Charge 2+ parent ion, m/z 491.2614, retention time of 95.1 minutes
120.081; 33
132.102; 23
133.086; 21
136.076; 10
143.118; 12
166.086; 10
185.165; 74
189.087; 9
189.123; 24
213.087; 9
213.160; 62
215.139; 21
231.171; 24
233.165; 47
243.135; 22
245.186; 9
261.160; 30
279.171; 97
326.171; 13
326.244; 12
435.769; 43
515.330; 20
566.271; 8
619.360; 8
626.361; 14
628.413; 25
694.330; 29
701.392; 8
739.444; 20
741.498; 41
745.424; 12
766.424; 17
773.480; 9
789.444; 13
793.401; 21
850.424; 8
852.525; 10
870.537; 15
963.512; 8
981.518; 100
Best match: HEWLAGVGL, probability 90%
PTMs: none
Elemental formula: C46H68N12O12
Error: +0.3 ppm
Share of listed intensity explained: 21%
Backbone bonds with an ion: 4 of 8
Protein match: Glycogen [starch] synthase, muscle (GYS1, P13807)
Position in protein: 180-188
Measured neutral mass: 980.508 Da
Identified fragments: y1 (132.102); y2 (189.123); b4 (566.271); b6 (694.330); b7 (793.401); b8 (850.424); parent (981.518)

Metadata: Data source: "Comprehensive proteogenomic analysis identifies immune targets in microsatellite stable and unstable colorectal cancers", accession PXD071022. Biological source: Homo sapiens. The sample: material: primary tumor tissue (large intestine); clinical group: colorectal adenocarcinoma; extract: HLA class I peptides (W6/32 immunoprecipitation). No digest: the peptides were measured without adding a protease. Data acquired on Orbitrap Ascend.